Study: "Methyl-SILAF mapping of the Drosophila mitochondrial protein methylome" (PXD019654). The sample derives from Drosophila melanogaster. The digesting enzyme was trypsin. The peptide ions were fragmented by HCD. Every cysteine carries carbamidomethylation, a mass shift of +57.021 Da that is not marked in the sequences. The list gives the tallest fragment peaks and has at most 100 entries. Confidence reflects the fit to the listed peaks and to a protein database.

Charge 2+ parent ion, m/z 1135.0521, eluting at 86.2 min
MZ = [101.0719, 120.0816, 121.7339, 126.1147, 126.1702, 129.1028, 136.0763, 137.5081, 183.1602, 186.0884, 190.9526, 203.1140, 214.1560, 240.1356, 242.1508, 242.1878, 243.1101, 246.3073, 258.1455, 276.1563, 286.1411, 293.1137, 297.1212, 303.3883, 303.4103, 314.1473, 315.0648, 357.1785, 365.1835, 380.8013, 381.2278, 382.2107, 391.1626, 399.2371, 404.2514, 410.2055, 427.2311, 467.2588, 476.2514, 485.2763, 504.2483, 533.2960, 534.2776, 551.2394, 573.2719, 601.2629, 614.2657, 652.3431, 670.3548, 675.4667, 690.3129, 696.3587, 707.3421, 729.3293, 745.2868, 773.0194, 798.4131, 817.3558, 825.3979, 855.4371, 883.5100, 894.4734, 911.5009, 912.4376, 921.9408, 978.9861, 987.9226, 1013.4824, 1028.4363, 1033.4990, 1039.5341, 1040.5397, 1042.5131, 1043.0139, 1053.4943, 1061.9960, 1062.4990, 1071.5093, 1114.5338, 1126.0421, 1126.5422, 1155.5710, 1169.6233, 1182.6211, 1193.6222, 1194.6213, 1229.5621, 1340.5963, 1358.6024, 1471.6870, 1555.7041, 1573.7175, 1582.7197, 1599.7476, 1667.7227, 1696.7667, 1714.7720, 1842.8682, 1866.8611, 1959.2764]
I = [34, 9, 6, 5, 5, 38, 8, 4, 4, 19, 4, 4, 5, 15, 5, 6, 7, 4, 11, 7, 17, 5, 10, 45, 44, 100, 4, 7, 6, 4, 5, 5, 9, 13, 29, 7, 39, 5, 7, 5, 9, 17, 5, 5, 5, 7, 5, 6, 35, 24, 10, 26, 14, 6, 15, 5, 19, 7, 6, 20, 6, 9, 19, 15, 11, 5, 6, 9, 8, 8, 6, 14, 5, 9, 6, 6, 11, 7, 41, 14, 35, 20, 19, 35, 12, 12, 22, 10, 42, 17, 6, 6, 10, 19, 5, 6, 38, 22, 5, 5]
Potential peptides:
  ANQIKDQIEDTTSEYEKEK, probability 0.99
PTMs: none | Molecular formula: C95H153N25O39 | Theoretical neutral mass: 2268.0758 Da | Intensity explained: 64% | Bonds covered: 17 of 18 | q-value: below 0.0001 | Taxon: Drosophila melanogaster | Order taken from the database: A1-N2
Peaks accounted for:
- b(3)+, 314.1473
- y(11)+, 1358.6024
- y(9)+, 1114.5338
- b(4)+, 427.2311
- y(1)-H2O+, 129.1028
- y(14)+, 1714.7720
- b(6)+, 670.3548
- precursor-NH3++, 1126.5422
- immonium Q, 101.0719
- y(3)+, 404.2514
- y(5)+, 696.3587
- y(10)+, 1229.5621
- y(15)+, 1842.8682
- b(10)+, 1155.5710
- b(2)+, 186.0884
- b(8)+, 911.5009
- y(13)+, 1599.7476
- b(7)+, 798.4131
- y(12)+, 1471.6870
- y(4)+, 533.2960
- y(7)+, 912.4376
- precursor-H2O++, 1126.0421
- b(9)+, 1040.5397
- a(4)+, 399.2371
- y(2)-H2O+, 258.1455
- y(15)++, 921.9408
- b(18)++ 13C, 1062.4990
- y(13)-NH3+, 1582.7197
- y(11)-H2O+, 1340.5963
- b(3)-NH3+, 297.1212
- y(8)+, 1013.4824
- y(17)++ 13C, 1043.0139
- b(8)-NH3+, 894.4734
- immonium Y, 136.0763
- y(17)-H2O++, 1033.4990
- y(2)+, 276.1563
- b(4)-NH3+, 410.2055
- internal-NQ, 243.1101
- internal-DQI, 357.1785
- internal-IK, 242.1878
- y(14)-H2O+, 1696.7667
- b(18)++, 1061.9960
- b(6)-H2O+, 652.3431
- y(6)+, 825.3979
- internal-QIKD, 485.2763
- internal-QI, 242.1508
- internal-QI-CO, 214.1560
- y(17)++, 1042.5131
- internal-EY, 293.1137